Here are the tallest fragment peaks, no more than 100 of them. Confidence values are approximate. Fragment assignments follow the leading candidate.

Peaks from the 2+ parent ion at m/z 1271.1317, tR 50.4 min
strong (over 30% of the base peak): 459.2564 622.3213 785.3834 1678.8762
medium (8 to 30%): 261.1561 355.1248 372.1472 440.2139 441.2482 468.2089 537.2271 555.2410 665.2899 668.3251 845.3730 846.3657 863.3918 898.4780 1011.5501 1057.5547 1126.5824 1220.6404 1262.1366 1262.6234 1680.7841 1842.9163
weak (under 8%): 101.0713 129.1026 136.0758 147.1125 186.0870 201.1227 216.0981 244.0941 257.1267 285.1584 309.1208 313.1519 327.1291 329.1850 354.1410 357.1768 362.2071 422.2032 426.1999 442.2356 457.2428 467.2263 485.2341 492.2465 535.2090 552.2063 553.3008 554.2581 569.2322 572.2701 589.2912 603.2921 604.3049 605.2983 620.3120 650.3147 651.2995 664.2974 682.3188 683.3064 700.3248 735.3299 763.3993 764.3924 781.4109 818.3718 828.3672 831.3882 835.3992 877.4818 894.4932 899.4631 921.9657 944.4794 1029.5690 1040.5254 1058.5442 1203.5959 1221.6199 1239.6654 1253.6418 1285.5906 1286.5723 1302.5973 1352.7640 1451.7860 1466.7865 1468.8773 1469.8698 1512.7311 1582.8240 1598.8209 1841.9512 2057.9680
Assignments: {"y4": 459.2564, "y5": 622.3213, "y14": 1678.8762, "y6": 785.3834, "b8-NH3": 846.3657, "b4-NH3": 355.1248, "b5-NH3": 468.2089, "parent-NH3(2+)": 1262.6234, "internal PDNL": 440.2139, "b8": 863.3918, "b8-H2O": 845.3730, "y7": 898.4780, "internal PDNLLD": 668.3251, "b6-NH3": 555.2410, "y8": 1011.5501, "y2": 261.1561, "b4": 372.1472, "parent-H2O(2+)": 1262.1366, "y4-H2O": 441.2482, "y9": 1126.5824, "b7-NH3": 683.3064, "b7": 700.3248, "b5": 485.2341, "y4-NH3": 442.2356, "y10": 1239.6654, "a5": 457.2428, "b4-H2O": 354.1410, "y15": 1841.9512, "b7-H2O": 682.3188, "b6-H2O": 554.2581, "b6": 572.2701, "internal SQ": 216.0981, "b12-NH3": 1285.5906, "a8": 835.3992, "y5-H2O": 604.3049, "internal LS": 201.1227, "internal PTN": 313.1519, "internal LSQ": 329.1850, "internal GADL": 357.1768, "b5-H2O": 467.2263, "internal LIYY": 553.3008, "y12": 1466.7865, "y1-H2O": 129.1026, "y3": 362.2071, "b2": 186.0870, "a1": 101.0713, "b3": 257.1267, "internal PDN": 327.1291, "y5-NH3": 605.2983, "immonium Y": 136.0758, "y1": 147.1125, "y11": 1352.7640, "internal GAD": 244.0941, "internal LSQY": 492.2465, "b12": 1302.5973}
Plausible peptides:
#1 QGADLSQYPDNLLDLIYYPTNK (confidence 0.99)
Theoretical neutral mass: 2540.2435 Da
Precursor error: +2.1 ppm
Matched intensity: 75%
Backbone bonds with an ion: 19 of 21
Protein match: DUF2723 domain-containing protein (Celly_1849, F0RCH5)
Residues: 790-811
Species: Cellulophaga lytica
Residues whose order the peaks leave open: Q1-G2, P9-D10

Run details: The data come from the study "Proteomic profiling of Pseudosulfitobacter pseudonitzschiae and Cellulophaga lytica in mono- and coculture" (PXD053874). Organisms in this study: Cellulophaga lytica and Pseudosulfitobacter pseudonitzschiae. Experimental condition: material: cells from agar colonies; medium: RMAR agar (1.2% agar). Protein cleavage by trypsin. Instrument = Orbitrap Exploris 480; fragmentation = HCD.